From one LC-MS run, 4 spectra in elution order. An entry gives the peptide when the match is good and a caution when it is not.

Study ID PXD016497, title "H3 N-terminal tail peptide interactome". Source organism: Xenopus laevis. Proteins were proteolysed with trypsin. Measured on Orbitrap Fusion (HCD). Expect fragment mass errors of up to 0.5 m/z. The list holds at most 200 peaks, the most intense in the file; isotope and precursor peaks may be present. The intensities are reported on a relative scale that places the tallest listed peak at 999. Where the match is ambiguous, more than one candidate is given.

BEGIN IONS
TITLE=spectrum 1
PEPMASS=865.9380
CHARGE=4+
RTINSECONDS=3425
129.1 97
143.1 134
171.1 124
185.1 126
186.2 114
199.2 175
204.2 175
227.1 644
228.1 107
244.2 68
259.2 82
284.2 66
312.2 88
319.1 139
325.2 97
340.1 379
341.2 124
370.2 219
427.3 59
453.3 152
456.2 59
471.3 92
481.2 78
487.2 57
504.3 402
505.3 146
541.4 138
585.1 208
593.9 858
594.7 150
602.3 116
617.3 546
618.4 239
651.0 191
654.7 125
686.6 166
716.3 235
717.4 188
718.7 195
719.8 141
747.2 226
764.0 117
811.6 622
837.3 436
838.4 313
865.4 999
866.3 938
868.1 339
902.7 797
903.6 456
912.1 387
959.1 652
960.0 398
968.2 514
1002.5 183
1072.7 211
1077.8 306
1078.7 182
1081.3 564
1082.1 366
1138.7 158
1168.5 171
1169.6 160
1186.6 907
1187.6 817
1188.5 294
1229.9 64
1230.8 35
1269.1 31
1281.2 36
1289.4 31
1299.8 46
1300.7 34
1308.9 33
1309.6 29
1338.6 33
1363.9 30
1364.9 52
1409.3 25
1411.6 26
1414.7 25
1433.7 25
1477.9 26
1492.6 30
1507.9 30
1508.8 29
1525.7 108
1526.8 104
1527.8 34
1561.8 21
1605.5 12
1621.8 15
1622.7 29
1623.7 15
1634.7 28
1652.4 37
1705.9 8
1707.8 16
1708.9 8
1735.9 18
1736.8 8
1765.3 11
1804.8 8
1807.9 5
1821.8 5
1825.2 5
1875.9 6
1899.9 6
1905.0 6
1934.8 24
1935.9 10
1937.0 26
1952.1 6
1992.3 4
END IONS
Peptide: AVLGNKEHQSEN(deam)GQEISLPELPSGQTVIGQDGK
Chance of being right: 0.55
Alternatives: AVLGN(deam)KEHQSENGQEISLPELPSGQTVIGQDGK 0.25; AVLGNKEHQ(deam)SENGQEISLPELPSGQTVIGQDGK 0.05; AVLGNKEHQSENGQEISLPELPSGQTVIGQDGK picked at isotope +1 0.05
Fragment matches for the first candidate: y2 = 204.2 | y3 = 319.1 | y5 = 504.3 | y6 = 617.3 | y7 = 716.3 | y10 = 1002.5 | y12 = 1186.6 | y12++ = 593.9 | y13 = 1299.8 | y15 = 1525.7 | b2 = 171.1 | b3 = 284.2 | b12++ = 654.7 | b14++ = 747.2 | b15 = 1622.7 | b16 = 1735.9 | b16++ = 868.1 | b17++ = 912.1 | b18++ = 968.2 | b20++ = 1081.3 | y1-H2O = 129.1 | y5-NH3 = 487.2 | y12-H2O = 1168.5 | y14-NH3 = 1411.6 | a2 = 143.1 | a5 = 427.3 | y5 M+1 = 505.3 | y6 M+1 = 618.4 | y12-H2O M+1 = 1169.6 | y12 M+1 = 1187.6 | y13 M+1 = 1300.7 | y15 M+1 = 1526.8 | b15 M+1 = 1623.7 | b16 M+1 = 1736.8

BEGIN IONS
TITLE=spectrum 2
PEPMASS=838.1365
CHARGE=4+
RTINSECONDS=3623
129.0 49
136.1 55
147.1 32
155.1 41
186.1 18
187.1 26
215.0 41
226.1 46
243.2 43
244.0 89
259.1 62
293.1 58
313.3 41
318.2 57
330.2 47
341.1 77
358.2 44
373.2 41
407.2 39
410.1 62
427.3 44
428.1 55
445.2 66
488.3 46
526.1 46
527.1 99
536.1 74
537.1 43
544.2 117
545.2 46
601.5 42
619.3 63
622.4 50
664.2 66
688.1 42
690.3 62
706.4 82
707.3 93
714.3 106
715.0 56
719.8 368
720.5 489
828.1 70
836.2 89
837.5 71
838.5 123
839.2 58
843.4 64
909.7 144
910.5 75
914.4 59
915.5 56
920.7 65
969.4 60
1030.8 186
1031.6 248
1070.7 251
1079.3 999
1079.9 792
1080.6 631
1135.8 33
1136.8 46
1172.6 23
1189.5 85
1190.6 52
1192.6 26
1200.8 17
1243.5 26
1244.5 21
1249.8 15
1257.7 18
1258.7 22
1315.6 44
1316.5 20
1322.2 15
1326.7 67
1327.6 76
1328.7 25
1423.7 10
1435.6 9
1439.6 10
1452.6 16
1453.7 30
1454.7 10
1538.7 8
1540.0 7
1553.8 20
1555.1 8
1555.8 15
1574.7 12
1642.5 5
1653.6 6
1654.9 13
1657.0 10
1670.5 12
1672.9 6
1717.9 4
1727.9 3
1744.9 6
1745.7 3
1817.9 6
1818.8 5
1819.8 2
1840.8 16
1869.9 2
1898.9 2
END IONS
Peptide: SGNADVYEN(deam)EIPGGQYTNLHFQAHSMGLGNK
Chance of being right: 0.40
Alternatives: SGNADVYENEIPGGQ(deam)YTNLHFQAHSMGLGNK 0.35; SGNADVYENEIPGGQYTN(deam)LHFQAHSMGLGNK 0.10
Fragment matches for the first candidate: y1 = 147.1 | y3 = 318.2 | y5 = 488.3 | y6 = 619.3 | y7 = 706.4 | y8 = 843.4 | y9 = 914.4 | y11 = 1189.5 | y12 = 1326.7 | y13++ = 720.5 | y15++ = 828.1 | y16 = 1817.9 | y16++ = 909.7 | y20++ = 1079.3 | y20+++ = 719.8 | y21++ = 1135.8 | y28+++ = 1031.6 | b3 = 259.1 | b4 = 330.2 | b5 = 445.2 | b6 = 544.2 | b7 = 707.3 | y1-H2O = 129.0 | y2-H2O = 243.2 | y2-NH3 = 244.0 | y11-NH3 = 1172.6 | b5-H2O = 427.3 | b5-NH3 = 428.1 | b6-NH3 = 527.1 | b7-NH3 = 690.3 | y19++ or b29+++ = 1030.8 | immonium Y = 136.1 | b6 M+1 = 545.2 | y11 M+1 = 1190.6 | y16 M+1 = 1818.8

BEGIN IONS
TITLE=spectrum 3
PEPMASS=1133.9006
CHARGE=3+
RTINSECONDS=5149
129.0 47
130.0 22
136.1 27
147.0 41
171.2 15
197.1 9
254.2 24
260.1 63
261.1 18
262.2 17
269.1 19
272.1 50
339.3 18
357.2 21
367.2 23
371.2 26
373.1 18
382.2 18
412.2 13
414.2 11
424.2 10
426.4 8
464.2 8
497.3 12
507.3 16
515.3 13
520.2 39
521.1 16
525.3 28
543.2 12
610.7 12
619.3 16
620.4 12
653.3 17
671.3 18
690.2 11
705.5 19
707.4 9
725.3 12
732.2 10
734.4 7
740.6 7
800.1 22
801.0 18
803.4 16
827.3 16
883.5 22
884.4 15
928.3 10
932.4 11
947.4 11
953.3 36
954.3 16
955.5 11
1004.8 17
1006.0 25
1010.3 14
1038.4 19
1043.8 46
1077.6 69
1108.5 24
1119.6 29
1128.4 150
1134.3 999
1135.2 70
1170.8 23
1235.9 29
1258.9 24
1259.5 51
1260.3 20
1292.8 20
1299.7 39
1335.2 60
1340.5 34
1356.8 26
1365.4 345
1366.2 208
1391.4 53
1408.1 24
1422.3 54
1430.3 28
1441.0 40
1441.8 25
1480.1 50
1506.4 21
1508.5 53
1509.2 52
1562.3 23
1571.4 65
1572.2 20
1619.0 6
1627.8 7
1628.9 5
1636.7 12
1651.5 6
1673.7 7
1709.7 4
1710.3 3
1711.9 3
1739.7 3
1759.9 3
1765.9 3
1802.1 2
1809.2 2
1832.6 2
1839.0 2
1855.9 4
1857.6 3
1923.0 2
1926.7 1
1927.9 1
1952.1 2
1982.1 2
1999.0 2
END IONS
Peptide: VATIGTKPDSNTPVYQESYERM(ox)E(me)ALVTELK
Chance of being right: 0.50
Alternatives: VATIGTKPDSNTPVYQESYER(me)M(ox)EALVTELK 0.10; VATIGTKPDSNTPVYQESYERM(ox)EALVTE(me)LK 0.10; VATIGTKPDSNTPVYQESYE(me)RM(ox)EALVTELK 0.10
Fragment matches for the first candidate: y1 = 147.0 | y2 = 260.1 | y13++ = 800.1 | y15 = 1855.9 | y16++ = 1010.3 | y21++ = 1259.5 | y23++ = 1365.4 | y25++ = 1480.1 | y26++ = 1508.5 | y27+++ = 1043.8 | y28+++ = 1077.6 | b2 = 171.2 | b3 = 272.1 | b6 = 543.2 | b7 = 671.3 | b9 = 883.5 | b27++ = 1506.4 | y1-H2O = 129.0 | y3-H2O = 371.2 | b3-H2O = 254.2 | b4-H2O = 367.2 | b5-H2O = 424.2 | b6-H2O = 525.3 | b7-H2O = 653.3 | b24-H2O++ = 1340.5 | a4 = 357.2 | a6 = 515.3 | immonium Y = 136.1 | b9 M+1 = 884.4

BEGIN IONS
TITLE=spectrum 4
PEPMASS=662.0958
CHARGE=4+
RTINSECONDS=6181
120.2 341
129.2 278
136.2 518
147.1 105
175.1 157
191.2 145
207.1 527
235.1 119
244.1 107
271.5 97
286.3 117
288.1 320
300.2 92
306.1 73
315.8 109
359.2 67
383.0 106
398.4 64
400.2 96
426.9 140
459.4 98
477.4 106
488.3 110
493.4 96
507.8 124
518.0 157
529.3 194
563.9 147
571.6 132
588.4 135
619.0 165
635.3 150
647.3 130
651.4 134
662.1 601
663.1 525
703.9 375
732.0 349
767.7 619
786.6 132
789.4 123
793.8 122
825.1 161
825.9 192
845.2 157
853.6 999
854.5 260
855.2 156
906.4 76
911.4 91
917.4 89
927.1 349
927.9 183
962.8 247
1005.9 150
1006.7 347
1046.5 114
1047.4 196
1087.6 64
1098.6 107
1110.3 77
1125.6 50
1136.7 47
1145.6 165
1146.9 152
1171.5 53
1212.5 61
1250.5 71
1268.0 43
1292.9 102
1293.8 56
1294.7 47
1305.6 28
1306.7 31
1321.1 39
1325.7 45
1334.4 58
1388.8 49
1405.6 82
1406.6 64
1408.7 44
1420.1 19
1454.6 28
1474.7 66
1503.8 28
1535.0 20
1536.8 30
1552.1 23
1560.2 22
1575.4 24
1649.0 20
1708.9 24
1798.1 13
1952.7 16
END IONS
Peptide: AYSEALSAFGN(deam)GALFVEKFIEKPR
Chance of being right: 0.65
Fragment matches: y1 = 175.1 | y3 = 400.2 | y4 = 529.3 | y6 = 789.4 | y7 = 917.4 | y7++ = 459.4 | y8 = 1046.5 | y9 = 1145.6 | y10 = 1292.9 | y11 = 1405.6 | y11++ = 703.9 | y13++ = 767.7 | y14 = 1649.0 | y14++ = 825.1 | y15++ = 853.6 | y16++ = 927.1 | y17++ = 962.8 | y18++ = 1005.9 | b2 = 235.1 | b6 = 635.3 | y11-NH3 = 1388.8 | a2 = 207.1 | immonium F = 120.2 | immonium Y = 136.2 | y10 M+1 = 1293.8 | y11 M+1 = 1406.6